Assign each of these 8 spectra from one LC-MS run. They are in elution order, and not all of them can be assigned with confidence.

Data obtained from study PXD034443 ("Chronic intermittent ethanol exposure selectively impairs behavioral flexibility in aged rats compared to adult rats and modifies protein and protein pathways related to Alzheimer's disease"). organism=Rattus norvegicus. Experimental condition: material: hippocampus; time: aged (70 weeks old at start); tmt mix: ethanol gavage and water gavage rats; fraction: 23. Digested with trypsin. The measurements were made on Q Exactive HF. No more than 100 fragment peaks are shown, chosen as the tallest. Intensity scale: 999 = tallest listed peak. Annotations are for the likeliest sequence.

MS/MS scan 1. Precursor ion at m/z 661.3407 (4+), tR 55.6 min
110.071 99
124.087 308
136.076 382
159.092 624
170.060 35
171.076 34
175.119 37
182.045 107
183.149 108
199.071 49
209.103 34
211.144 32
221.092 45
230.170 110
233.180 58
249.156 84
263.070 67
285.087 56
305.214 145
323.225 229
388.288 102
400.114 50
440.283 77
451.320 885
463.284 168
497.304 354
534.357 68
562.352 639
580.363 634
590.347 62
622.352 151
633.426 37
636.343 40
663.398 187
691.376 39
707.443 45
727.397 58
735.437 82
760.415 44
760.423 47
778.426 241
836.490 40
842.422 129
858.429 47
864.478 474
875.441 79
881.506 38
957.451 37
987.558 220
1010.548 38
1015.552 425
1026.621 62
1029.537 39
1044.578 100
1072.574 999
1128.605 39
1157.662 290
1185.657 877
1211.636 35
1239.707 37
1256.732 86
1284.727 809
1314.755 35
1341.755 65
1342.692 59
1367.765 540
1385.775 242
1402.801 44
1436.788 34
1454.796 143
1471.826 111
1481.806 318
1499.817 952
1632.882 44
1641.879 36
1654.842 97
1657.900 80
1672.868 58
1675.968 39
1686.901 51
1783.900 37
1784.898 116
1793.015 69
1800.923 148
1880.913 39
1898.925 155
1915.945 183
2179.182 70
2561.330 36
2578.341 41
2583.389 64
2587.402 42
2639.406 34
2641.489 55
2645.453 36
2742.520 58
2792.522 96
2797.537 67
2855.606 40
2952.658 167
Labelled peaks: nothing assigned
Call: unknown
Precursor neutral mass: 2641.334 Da

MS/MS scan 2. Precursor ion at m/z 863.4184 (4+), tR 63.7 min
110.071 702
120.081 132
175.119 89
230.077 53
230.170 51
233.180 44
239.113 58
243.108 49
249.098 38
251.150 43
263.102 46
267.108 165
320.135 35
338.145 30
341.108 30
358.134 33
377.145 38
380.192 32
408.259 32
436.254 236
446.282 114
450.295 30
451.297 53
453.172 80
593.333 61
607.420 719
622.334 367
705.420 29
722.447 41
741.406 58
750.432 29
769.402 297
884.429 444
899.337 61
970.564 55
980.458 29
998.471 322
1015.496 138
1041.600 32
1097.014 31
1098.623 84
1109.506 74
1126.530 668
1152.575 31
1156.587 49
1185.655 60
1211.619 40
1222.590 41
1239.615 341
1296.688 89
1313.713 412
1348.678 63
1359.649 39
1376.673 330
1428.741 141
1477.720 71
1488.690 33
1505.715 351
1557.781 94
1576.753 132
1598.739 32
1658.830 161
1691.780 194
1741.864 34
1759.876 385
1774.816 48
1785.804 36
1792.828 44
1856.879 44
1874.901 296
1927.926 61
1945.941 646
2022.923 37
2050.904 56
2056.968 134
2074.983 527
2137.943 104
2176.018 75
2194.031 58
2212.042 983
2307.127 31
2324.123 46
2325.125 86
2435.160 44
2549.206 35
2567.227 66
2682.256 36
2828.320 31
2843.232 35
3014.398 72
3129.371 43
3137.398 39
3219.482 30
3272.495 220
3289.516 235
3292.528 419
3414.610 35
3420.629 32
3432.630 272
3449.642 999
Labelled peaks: [(175.12, "y1 +R"), (607.42, "y2 +K(tmtpro)"), (722.45, "y3 +D"), (970.56, "y5 +TF"), (1041.60, "y6 +A"), (1098.62, "y7 +G"), (1185.66, "y8 +S"), (593.33, "y8++"), (1313.71, "y9 +Q"), (1428.74, "y10 +D"), (1557.78, "y11 +E"), (1658.83, "y12 +T"), (1759.88, "y13 +T"), (1874.90, "y14 +D"), (1945.94, "y15 +A"), (2074.98, "y16 +E"), (2212.04, "y17 +H"), (2325.13, "y18 +I"), (2567.23, "y20 +NQ"), (2682.26, "y21 +D"), (436.25, "b1 +(tmtpro)-M"), (622.33, "b2 +W"), (769.40, "b3 +F"), (884.43, "b4 +D"), (998.47, "b5 +N"), (1126.53, "b6 +Q"), (1239.62, "b7 +I"), (1376.67, "b8 +H"), (1505.72, "b9 +E"), (1576.75, "b10 +A"), (1691.78, "b11 +D"), (1792.83, "b12 +T"), (2022.92, "b14 +TE"), (2137.94, "b15 +D"), (705.42, "y3-NH3"), (1296.69, "y9-NH3"), (1741.86, "y13-H2O"), (1856.88, "y14-H2O"), (1927.93, "y15-H2O"), (2056.97, "y16-H2O"), (2194.03, "y17-H2O"), (2307.13, "y18-H2O"), (2435.16, "y19-H2O"), (2549.21, "y20-H2O"), (980.46, "b5-H2O"), (1109.51, "b6-NH3"), (1222.59, "b7-NH3"), (1359.65, "b8-NH3"), (1488.69, "b9-NH3"), (1774.82, "b12-H2O"), (408.26, "a1"), (741.41, "a3"), (1211.62, "a7"), (1348.68, "a8"), (1477.72, "a9"), (230.08, "int. DN"), (239.11, "int. HE-CO"), (243.11, "int. NQ"), (249.10, "int. HE-H2O"), (251.15, "int. IH"), (263.10, "int. FD"), (267.11, "int. HE"), (320.14, "int. HEA-H2O"), (338.15, "int. HEA"), (358.13, "int. DNQ"), (377.15, "int. FDN"), (380.19, "int. IHE"), (453.17, "int. HEAD"), (110.07, "immonium H"), (120.08, "immonium F")]
Call: (tmtpro)-MWFDNQIHEADTTEDQSGATFDK(tmtpro)R
Conf.: very strong
Chemical formula: C137[13C]14H226N36[15N]4O50S | Precursor mass error: +0.0 ppm | Intensity explained: 77% | Precursor neutral mass: 3449.644 Da | Order not fixed by the main ion series: T20-F21

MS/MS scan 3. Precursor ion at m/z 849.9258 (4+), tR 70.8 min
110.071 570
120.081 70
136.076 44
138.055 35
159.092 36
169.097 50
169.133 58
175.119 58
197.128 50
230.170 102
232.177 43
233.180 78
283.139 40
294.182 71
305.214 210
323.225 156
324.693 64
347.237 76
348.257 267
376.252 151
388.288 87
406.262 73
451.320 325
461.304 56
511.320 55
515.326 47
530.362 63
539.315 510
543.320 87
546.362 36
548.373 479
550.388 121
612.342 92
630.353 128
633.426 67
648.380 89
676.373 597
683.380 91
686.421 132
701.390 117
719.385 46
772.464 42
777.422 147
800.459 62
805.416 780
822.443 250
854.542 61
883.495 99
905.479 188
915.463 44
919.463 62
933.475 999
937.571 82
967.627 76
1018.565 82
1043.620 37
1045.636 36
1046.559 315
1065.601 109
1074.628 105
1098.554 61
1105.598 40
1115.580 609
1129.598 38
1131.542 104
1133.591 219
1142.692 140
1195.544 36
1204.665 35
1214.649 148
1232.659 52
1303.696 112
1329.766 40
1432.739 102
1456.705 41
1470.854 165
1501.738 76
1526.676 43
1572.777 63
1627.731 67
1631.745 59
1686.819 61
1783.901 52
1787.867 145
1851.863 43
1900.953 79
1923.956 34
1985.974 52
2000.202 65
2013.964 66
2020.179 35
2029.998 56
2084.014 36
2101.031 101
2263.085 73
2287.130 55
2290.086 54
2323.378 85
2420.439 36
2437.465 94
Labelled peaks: [(451.32, "y1 +K(tmtpro)"), (550.39, "y2 +V"), (1851.86, "y13"), (376.25, "b1 +(tmtpro)-A"), (539.32, "b2 +Y"), (676.37, "b3 +H"), (805.42, "b4 +E"), (933.48, "b5 +Q"), (1046.56, "b6 +L"), (1133.59, "b7 +S"), (1232.66, "b8 +V"), (1303.70, "b9 +A"), (1432.74, "b10 +E"), (2290.09, "b17"), (633.43, "y3-CH4SO"), (1043.62, "y7-CH4SO"), (1501.74, "y10-CH4SO"), (1572.78, "y11-CH4SO"), (1686.82, "y12-CH4SO"), (1787.87, "y13-CH4SO"), (1900.95, "y14-CH4SO"), (2030.00, "y15-CH4SO"), (2101.03, "y16-CH4SO"), (2287.13, "y18-CH4SO"), (915.46, "b5-H2O"), (1115.58, "b7-H2O"), (1214.65, "b8-H2O"), (348.26, "a1"), (511.32, "a2"), (648.38, "a3"), (777.42, "a4"), (905.48, "a5"), (1018.57, "a6"), (1105.60, "a7"), (1204.67, "a8"), (169.10, "int. PA"), (283.14, "int. PAN"), (110.07, "immonium H"), (120.08, "immonium F"), (136.08, "immonium Y"), (305.21, "tag ion")]
Call: (tmtpro)-AYHEQLSVAEITNAC(cam)FEPANQM(ox)VK(tmtpro) plus a sodium ion in place of a proton (+21.982 Da), site not determined
Conf.: strong
Precursor neutral mass: 3395.674 Da

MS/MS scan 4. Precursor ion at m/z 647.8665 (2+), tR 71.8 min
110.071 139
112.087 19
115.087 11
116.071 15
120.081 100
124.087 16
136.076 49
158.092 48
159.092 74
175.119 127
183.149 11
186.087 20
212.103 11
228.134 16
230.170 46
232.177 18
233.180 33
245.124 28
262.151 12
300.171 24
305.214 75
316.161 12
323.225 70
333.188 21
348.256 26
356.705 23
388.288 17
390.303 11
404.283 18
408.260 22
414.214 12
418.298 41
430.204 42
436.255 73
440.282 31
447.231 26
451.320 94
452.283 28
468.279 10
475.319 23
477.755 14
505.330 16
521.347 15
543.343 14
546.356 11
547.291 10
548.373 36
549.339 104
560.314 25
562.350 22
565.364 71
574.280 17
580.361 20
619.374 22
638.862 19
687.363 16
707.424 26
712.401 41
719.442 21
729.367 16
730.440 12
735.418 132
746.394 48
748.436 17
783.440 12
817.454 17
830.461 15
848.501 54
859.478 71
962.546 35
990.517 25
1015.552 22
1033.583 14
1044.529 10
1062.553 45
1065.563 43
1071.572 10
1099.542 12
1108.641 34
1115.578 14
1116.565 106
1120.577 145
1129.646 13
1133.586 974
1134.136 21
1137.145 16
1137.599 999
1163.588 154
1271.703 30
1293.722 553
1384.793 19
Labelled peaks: [(175.12, "y1 +R"), (262.15, "y2 +S"), (333.19, "y3 +A"), (447.23, "y4 +N"), (560.31, "y5 +L"), (746.39, "y6 +W"), (859.48, "y7 +L"), (436.26, "b1 +(tmtpro)-M"), (549.34, "b2 +L"), (735.42, "b3 +W"), (848.50, "b4 +L"), (962.55, "b5 +N"), (1033.58, "b6 +A"), (158.09, "y1-NH3"), (245.12, "y2-NH3"), (316.16, "y3-NH3"), (430.20, "y4-NH3"), (729.37, "y6-NH3"), (408.26, "a1"), (521.35, "a2"), (707.42, "a3"), (638.86, "prec-H2O++"), (112.09, "immonium R-NH3"), (159.09, "immonium W"), (305.21, "tag ion")]
Call: (tmtpro)-MLWLNASR
Conf.: very strong
Chemical formula: C52[13C]7H96N14[15N]2O14S | Precursor mass error: -0.3 ppm | Intensity explained: 20% | Precursor neutral mass: 1293.718 Da | Order not fixed by the main ion series: none

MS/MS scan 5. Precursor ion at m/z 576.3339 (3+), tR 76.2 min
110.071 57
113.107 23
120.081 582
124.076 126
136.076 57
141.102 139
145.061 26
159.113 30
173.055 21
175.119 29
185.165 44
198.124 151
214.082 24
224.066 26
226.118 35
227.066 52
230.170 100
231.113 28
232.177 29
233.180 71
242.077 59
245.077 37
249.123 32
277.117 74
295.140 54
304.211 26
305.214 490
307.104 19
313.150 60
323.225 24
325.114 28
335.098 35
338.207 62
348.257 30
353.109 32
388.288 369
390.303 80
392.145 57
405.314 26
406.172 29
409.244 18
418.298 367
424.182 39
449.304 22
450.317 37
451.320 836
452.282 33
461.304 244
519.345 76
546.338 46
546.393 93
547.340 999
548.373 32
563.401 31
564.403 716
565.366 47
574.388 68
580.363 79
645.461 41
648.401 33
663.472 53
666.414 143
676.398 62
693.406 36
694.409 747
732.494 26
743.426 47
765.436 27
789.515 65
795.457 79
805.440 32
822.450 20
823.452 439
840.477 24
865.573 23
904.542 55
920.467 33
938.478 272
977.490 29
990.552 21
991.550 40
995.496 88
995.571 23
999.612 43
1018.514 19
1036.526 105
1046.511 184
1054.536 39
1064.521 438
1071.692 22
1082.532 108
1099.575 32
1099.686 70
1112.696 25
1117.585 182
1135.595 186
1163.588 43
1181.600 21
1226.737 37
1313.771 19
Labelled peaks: nothing assigned
Call: no confident match
Precursor neutral mass: 1725.980 Da

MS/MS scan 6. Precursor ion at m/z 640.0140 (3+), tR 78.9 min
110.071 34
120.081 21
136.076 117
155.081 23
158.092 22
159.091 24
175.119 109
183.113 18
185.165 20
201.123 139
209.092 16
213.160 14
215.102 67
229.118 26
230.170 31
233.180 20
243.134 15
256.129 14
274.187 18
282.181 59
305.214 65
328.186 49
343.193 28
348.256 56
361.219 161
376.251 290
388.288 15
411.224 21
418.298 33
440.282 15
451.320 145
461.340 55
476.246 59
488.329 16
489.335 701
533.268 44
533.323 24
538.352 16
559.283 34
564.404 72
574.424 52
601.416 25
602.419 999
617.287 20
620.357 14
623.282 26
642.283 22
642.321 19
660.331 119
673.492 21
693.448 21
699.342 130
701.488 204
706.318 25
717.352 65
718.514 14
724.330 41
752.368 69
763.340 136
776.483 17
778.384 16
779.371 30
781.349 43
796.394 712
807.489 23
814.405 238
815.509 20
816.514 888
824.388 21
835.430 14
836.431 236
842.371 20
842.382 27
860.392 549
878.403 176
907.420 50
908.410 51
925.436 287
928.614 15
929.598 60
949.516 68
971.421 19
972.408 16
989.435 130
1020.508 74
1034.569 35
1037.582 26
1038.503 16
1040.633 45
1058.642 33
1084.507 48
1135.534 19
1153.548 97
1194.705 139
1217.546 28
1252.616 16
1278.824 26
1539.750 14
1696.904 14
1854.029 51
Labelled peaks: [(175.12, "y1 +R"), (274.19, "y2 +V"), (361.22, "y3 +S"), (476.25, "y4 +D"), (623.28, "y5 +M(ox)"), (724.33, "y6 +T"), (781.35, "y7 +G"), (878.40, "y8 +P"), (989.44, "y9 +E(-h2o)"), (1217.55, "y11 +DL"), (376.25, "b1 +(tmtpro)-A"), (489.34, "b2 +I"), (602.42, "b3 +L"), (701.49, "b4 +V"), (816.51, "b5 +D"), (929.60, "b6 +L"), (1040.63, "b7 +E(-h2o)"), (1194.71, "b9 +PG"), (158.09, "y1-NH3"), (559.28, "y5-CH4SO"), (660.33, "y6-CH4SO"), (706.32, "y6-H2O"), (717.35, "y7-CH4SO"), (763.34, "y7-H2O"), (814.41, "y8-CH4SO"), (860.39, "y8-H2O"), (925.44, "y9-CH4SO"), (971.42, "y9-H2O"), (972.41, "y9-NH3"), (1084.51, "y10-H2O"), (1153.55, "y11-CH4SO"), (1252.62, "y12-CH4SO"), (348.26, "a1"), (461.34, "a2"), (574.42, "a3"), (673.49, "a4"), (155.08, "int. PG"), (185.17, "int. LV-CO"), (201.12, "int. DL-CO"), (209.09, "int. E(-h2o)P"), (213.16, "int. LV"), (215.10, "int. VD"), (229.12, "int. DL"), (256.13, "int. PGT"), (328.19, "int. LVD"), (305.21, "tag ion")]
Call: (tmtpro)-AILVDLE(-h2o)PGTM(ox)DSVR
Conf.: very weak
Runners-up: (tmtpro)-AILVDLEPGT(-h2o)M(ox)DSVR (very weak)
Same sequence; the site is what is uncertain.
Precursor neutral mass: 1917.020 Da

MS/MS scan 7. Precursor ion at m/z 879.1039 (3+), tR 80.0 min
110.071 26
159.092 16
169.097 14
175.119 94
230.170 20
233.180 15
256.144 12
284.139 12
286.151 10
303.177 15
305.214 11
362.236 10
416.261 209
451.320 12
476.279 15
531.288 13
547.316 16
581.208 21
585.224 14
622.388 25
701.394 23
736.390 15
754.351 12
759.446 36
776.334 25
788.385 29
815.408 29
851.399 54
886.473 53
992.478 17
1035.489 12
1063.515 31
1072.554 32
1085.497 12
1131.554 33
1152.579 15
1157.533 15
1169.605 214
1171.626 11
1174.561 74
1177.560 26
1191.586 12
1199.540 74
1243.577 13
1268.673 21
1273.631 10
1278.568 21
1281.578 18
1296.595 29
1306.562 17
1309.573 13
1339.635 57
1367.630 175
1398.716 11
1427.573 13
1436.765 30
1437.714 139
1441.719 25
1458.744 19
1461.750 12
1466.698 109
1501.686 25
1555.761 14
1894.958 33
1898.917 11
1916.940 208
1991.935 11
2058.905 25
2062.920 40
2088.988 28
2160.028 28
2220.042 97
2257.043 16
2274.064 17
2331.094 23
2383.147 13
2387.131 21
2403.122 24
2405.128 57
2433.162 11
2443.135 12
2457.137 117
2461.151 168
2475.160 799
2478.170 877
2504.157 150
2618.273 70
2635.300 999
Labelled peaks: [(175.12, "y1 +R"), (303.18, "y2 +Q"), (416.26, "y3 +I"), (531.29, "y4 +D"), (701.39, "y6 +GI"), (886.47, "y8 +GQ"), (1072.55, "y9 +W"), (1169.61, "y10 +P"), (1268.67, "y11 +V"), (1436.77, "y13 +PA"), (1894.96, "y17"), (2088.99, "y19 +GD(na)"), (2160.03, "y20 +A"), (2274.06, "y21 +N"), (362.24, "b1 +(tmtpro)-G"), (476.28, "b2 +N"), (547.32, "b3 +A"), (1085.50, "b8"), (1199.54, "b9 +N"), (1296.60, "b10 +P"), (1367.63, "b11 +A"), (1466.70, "b12 +V"), (1991.94, "b17"), (2220.04, "b19 +ID"), (286.15, "y2-NH3"), (1152.58, "y10-NH3"), (2257.04, "y21-NH3"), (1339.64, "a11"), (2635.30, "prec"), (159.09, "immonium W"), (305.21, "tag ion")]
Call: (tmtpro)-GNAGDC(cam)LANPAVPWGQGIDIQR + a sodium ion in place of a proton (+21.982 Da) (site open)
Conf.: strong
Precursor neutral mass: 2634.290 Da

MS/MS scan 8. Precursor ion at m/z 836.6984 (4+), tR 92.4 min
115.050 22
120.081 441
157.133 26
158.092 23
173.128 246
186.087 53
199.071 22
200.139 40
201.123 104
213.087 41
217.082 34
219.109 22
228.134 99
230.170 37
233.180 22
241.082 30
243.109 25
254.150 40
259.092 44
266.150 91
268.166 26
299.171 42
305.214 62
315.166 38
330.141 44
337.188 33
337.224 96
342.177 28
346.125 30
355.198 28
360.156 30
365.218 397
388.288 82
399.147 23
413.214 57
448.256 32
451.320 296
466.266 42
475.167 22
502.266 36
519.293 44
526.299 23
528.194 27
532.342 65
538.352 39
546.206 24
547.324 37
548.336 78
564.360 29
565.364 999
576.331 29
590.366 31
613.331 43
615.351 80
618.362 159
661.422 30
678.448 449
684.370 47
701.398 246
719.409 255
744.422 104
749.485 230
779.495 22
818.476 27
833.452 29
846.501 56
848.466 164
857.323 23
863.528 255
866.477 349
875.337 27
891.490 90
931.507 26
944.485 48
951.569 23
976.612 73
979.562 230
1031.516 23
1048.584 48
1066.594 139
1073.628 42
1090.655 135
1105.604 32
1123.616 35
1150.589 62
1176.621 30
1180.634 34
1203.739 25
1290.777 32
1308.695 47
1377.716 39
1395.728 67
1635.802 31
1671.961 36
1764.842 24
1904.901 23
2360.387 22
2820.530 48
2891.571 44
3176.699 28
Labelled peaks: [(451.32, "y1 +K(tmtpro)"), (565.36, "y2 +N"), (678.45, "y3 +I"), (749.49, "y4 +A"), (863.53, "y5 +N"), (976.61, "y6 +L"), (1090.66, "y7 +N"), (1203.74, "y8 +I"), (1290.78, "y9 +S"), (201.12, "b2 +TV"), (466.27, "b5 +PPA"), (719.41, "b8 +VPG"), (818.48, "b9 +V"), (1066.59, "b11 +TF"), (548.34, "y2-NH3"), (661.42, "y3-NH3"), (846.50, "y5-NH3"), (1073.63, "y7-NH3"), (448.26, "b5-H2O"), (547.32, "b6-H2O"), (701.40, "b8-H2O"), (1048.58, "b11-H2O"), (173.13, "a2"), (115.05, "int. GG"), (158.09, "int. GQ-CO"), (186.09, "int. GQ"), (199.07, "int. SE-H2O"), (200.14, "int. IN-CO"), (217.08, "int. SE"), (228.13, "int. IN"), (241.08, "int. EE-H2O"), (243.11, "int. GGQ"), (254.15, "int. VPG"), (259.09, "int. EE"), (266.15, "int. PPA"), (268.17, "int. PAV"), (299.17, "int. LNA"), (315.17, "int. SIN"), (330.14, "int. SGGQ"), (342.18, "int. NLN"), (346.13, "int. SEE"), (355.20, "int. PGVT"), (365.22, "int. VPPA"), (413.21, "int. NLNA"), (475.17, "int. SEEE"), (502.27, "int. PGVTF"), (519.29, "int. PPAVPG"), (615.35, "int. PGVTFL"), (120.08, "immonium F"), (305.21, "tag ion")]
Call: TVPPAVPGVTFLSGGQSEEEASINLNAINK(tmtpro)
Conf.: strong
Chemical formula: C141[13C]7H240N36[15N]2O49 | Precursor mass error: +0.4 ppm | Intensity explained: 68% | Precursor neutral mass: 3342.764 Da | Order not fixed by the main ion series: T1-V2, P3-A5, V6-G8, T10-F11, L12-A21